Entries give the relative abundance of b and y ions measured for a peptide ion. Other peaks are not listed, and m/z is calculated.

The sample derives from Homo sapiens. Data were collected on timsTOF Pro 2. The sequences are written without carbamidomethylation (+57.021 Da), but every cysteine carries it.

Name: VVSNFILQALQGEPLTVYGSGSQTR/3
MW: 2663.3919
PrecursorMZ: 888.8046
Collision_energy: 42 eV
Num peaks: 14
404.225 32 y(3)
428.201 21 y(8)^2+
547.287 90 b(5)
548.279 100 y(5)
633.328 41 y(12)^2+
635.311 76 y(6)
692.332 65 y(7)
855.396 89 y(8)
901.514 94 b(8)
954.464 33 y(9)
1055.512 79 y(10)
1085.635 16 b(10)
1265.648 60 y(12)
1451.713 48 y(14)

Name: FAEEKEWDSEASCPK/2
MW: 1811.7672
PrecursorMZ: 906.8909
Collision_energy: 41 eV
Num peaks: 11
404.196 70 y(3)
477.198 22 b(4)
491.228 52 y(4)
562.265 22 y(5)
734.336 50 b(6)
778.340 42 y(7)
893.367 46 y(8)
1035.442 21 b(8)
1079.446 100 y(9)
1208.489 23 y(10)
1465.626 9 y(12)

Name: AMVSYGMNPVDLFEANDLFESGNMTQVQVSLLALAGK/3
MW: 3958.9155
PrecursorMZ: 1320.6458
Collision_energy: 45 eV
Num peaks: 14
388.255 46 y(4)
459.293 61 y(5)
740.311 81 b(7)
772.493 85 y(8)
854.354 69 b(8)
871.561 17 y(9)
923.491 100 y(18)^2+
999.620 42 y(10)
1098.688 41 y(11)
1203.620 25 y(23)^2+
1268.142 90 y(24)^2+
1278.586 46 b(12)
1327.794 73 y(13)
1425.654 46 b(13)

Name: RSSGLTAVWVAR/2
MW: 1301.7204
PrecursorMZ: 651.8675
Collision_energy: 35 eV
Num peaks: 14
345.224 47 y(3)
501.278 48 b(5)
531.304 100 y(4)
602.326 66 b(6)
630.372 95 y(5)
673.363 81 b(7)
701.409 86 y(6)
772.431 50 b(8)
802.457 59 y(7)
958.510 52 b(9)
972.562 40 y(9)
1057.579 21 b(10)
1128.616 17 b(11)
1146.627 43 y(11)

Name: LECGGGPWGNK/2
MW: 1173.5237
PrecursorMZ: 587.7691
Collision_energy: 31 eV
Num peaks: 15
243.134 20 b(2)
261.156 19 y(2)
318.177 96 y(3)
403.165 31 b(3)
504.257 51 y(4)
517.208 18 b(5)
574.229 9 b(6)
601.309 39 y(5)
658.331 100 y(6)
715.352 23 y(7)
772.374 86 y(8)
857.361 7 b(8)
914.383 18 b(9)
932.404 40 y(9)
1061.447 8 y(10)

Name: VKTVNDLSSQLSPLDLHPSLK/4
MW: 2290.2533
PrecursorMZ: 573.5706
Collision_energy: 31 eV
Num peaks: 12
329.218 45 b(3)
444.282 15 y(4)
510.298 100 y(9)^2+
553.814 18 y(10)^2+
581.341 59 y(5)
593.327 14 b(11)^2+
694.425 86 y(6)
809.452 15 y(7)
922.536 17 y(8)
1019.588 14 y(9)
1072.563 31 b(10)
1106.620 28 y(10)

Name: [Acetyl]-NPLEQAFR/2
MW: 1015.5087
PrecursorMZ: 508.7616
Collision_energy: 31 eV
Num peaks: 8
322.187 21 y(2)
367.198 18 b(3)
393.224 38 y(3)
496.240 27 b(4)
521.283 100 y(4)
624.299 12 b(5)
650.326 68 y(5)
842.404 16 b(7)

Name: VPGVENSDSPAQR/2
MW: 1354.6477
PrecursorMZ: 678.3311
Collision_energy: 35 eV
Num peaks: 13
254.150 75 b(3)
353.218 67 b(4)
471.267 16 y(4)
482.261 62 b(5)
558.299 97 y(5)
760.358 77 y(7)
798.363 36 b(8)
874.401 98 y(8)
885.395 36 b(9)
1003.444 87 y(9)
1102.512 44 y(10)
1159.534 100 y(11)
1256.587 16 y(12)

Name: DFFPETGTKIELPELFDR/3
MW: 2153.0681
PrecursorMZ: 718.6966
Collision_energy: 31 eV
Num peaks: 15
263.103 100 b(2)
388.701 41 y(6)^2+
410.171 36 b(3)
437.214 48 y(3)
507.224 20 b(4)
550.298 20 y(4)
568.785 89 b(10)^2+
679.341 56 y(5)
709.388 38 y(12)^2+
759.912 33 y(13)^2+
776.394 17 y(6)
824.433 26 y(14)^2+
872.959 32 y(15)^2+
946.494 18 y(16)^2+
1131.604 40 y(9)

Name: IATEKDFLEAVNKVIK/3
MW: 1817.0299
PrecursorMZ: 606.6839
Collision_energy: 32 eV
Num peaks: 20
359.265 22 y(3)
386.258 25 y(7)^2+
415.219 29 b(4)
487.360 27 y(4)
543.314 35 b(5)
601.403 56 y(5)
658.341 32 b(6)
700.472 68 y(6)
702.417 36 y(12)^2+
766.938 12 y(13)^2+
771.509 46 y(7)
805.409 47 b(7)
817.462 100 y(14)^2+
852.980 35 y(15)^2+
900.551 10 y(8)
918.493 23 b(8)
1013.635 41 y(9)
1118.573 9 b(10)
1160.704 22 y(10)
1275.731 24 y(11)

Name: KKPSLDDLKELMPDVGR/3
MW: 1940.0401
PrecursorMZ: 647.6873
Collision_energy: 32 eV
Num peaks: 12
331.209 47 y(3)
446.236 13 y(4)
543.289 41 y(5)
674.329 48 y(6)
694.348 75 y(12)^2+
784.420 13 b(7)
787.413 76 y(7)
794.406 30 y(14)^2+
842.932 100 y(15)^2+
916.456 64 y(8)
1157.635 12 y(10)
1387.689 57 y(12)

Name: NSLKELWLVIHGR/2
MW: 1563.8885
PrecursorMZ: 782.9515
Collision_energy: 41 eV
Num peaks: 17
315.166 88 b(3)
369.199 100 y(3)
443.261 39 b(4)
482.283 50 y(4)
572.304 34 b(5)
581.352 74 y(5)
685.388 19 b(6)
694.436 56 y(6)
871.467 19 b(7)
880.515 75 y(7)
984.551 12 b(8)
993.599 27 y(8)
1122.642 30 y(9)
1250.737 47 y(10)
1333.763 9 b(11)
1363.821 9 y(11)
1390.784 19 b(12)